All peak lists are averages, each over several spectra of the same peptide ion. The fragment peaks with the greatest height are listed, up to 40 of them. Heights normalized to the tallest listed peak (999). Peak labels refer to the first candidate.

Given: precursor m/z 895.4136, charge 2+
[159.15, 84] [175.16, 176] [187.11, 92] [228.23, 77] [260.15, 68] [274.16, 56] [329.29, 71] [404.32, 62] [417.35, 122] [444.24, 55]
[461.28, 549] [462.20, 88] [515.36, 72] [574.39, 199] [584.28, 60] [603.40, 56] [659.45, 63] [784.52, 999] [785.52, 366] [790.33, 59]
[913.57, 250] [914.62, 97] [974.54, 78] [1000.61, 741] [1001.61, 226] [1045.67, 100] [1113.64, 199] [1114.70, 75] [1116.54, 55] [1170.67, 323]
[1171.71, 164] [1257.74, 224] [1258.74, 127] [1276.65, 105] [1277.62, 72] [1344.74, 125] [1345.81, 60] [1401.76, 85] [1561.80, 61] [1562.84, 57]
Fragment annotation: y1 175.16, y3 404.32, y4 461.28, y5 574.39, y7 784.52, y8 913.57, y9 1000.61, y10 1113.64, y11 1170.67, y12 1257.74, y13 1344.74, y14 1401.76, b2 187.11, b3 274.16, b9 790.33, y4-NH3 444.24, b6-H2O 515.36, b7-NH3 603.40, b8-H2O 659.45, a2 159.15, y4 isotope 462.20, y7 isotope 785.52, y8 isotope 914.62, y9 isotope 1001.61, y10 isotope 1114.70, y11 isotope 1171.71, y12 isotope 1258.74, y13 isotope 1345.81
Candidate: DASN(+0.98)GSSGLSEPLIGNDR, secure
Modified residues: deamidation on N4
Formula: C71H116N22O32
Intensity explained: 86%
Order not shown by the fragments: D1-A2, P12-L13, N16-D17

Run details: The sample material stems from Zea mays. Spectra were acquired by HCD fragmentation. Fragments were measured at unit resolution, so match them within 0.5 m/z.